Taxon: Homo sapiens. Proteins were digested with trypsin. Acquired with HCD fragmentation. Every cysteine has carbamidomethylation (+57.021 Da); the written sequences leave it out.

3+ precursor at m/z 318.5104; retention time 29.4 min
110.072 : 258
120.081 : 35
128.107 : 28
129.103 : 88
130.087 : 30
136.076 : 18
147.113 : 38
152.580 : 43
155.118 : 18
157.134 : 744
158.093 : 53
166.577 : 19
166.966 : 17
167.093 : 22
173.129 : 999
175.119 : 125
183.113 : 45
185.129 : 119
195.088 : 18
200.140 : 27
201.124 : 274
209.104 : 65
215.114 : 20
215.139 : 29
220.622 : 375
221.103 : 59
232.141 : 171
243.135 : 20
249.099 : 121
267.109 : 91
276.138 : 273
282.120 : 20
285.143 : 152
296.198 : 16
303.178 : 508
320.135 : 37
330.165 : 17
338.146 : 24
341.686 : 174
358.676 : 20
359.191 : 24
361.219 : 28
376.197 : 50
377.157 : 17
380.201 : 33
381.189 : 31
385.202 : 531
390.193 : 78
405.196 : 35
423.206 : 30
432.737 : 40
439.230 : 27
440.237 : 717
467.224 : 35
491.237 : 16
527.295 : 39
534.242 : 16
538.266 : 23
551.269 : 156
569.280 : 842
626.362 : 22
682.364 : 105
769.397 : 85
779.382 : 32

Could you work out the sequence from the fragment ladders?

Precursor neutral mass is 952.509 Da (m/z 318.5104, charge state 3+).

Stepping through the y ions from the C-terminus, beginning from water plus a proton (19.018):
y1 175.119: +156.101 = R
y2 232.141: +57.022 = G
y3 303.178: +71.037 = A
y4 440.237: +137.059 = H
y5 569.280: +129.043 = tentatively E
y6 682.364: +113.084 = L/I
y7 769.397: +87.033 = S
The whole peptide (MH+) lies 184.12 above the last y ion, matching tentatively A + L/I, order unknown

Combined: {184.12}SL{129.043}HAGR. These steps give only the mass of each gap. L stands for leucine or isoleucine, which have the same mass.

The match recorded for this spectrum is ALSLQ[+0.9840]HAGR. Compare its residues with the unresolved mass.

AL accounts for the 184.12 gap (calc. 184.121).
Q[+0.9840] accounts for the 129.043 gap (calc. 129.043).
Total: 952.509 Da calculated, 952.509 Da from the precursor.

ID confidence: 0.99
Assignments: 175.119 y1 | 232.141 y2 | 303.178 y3 | 440.237 y4 | 220.622 y4++ | 569.280 y5 | 285.143 y5++ | 682.364 y6 | 341.686 y6++ | 769.397 y7 | 385.202 y7++ | 185.129 b2 | 158.093 y1-NH3 | 215.114 y2-NH3 | 423.206 y4-NH3 | 376.197 y7-H2O++ | 432.737 y8-H2O++ | 157.134 a2 | 173.129 internal-LS-CO | 183.113 internal-LS-H2O | 201.124 internal-LS | 209.104 internal-HA | 215.139 internal-LQ[+0.9840]-CO | 243.135 internal-LQ[+0.9840] | 267.109 internal-Q[+0.9840]H | 330.165 internal-SLQ[+0.9840] | 338.146 internal-Q[+0.9840]HA | 467.224 internal-SLQ[+0.9840]H | 110.072 imm. H